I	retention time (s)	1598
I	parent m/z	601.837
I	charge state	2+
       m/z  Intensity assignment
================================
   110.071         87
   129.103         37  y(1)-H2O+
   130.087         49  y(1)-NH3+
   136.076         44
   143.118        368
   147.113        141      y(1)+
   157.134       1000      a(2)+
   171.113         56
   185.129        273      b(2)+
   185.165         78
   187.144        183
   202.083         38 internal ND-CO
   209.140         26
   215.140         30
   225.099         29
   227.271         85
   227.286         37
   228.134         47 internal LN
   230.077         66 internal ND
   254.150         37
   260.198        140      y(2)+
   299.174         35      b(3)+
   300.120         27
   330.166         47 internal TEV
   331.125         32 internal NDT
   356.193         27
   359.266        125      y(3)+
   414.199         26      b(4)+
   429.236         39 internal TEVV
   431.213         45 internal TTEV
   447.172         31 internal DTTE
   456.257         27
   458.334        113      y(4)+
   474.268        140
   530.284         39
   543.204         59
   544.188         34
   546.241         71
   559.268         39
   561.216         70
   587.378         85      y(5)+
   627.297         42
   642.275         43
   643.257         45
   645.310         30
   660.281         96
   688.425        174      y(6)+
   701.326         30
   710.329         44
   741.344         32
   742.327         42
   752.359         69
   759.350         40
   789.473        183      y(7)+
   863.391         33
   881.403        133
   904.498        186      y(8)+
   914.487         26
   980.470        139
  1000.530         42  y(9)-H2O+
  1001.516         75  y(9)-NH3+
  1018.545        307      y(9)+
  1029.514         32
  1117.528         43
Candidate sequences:
1. ALNDTTEVVIK (near certain, 99%)
PTMs: none
Calculated monoisotopic mass: 1201.6554 Da
Explained intensity: 57%
Bond coverage: 9 of 10
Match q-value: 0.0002
Measured neutral mass: 1201.659 Da
Cleavage: one end was not made by the enzyme
Order not shown by the fragments: A1-L2

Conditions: Cleavage enzyme: trypsin. Fragmentation was done with HCD.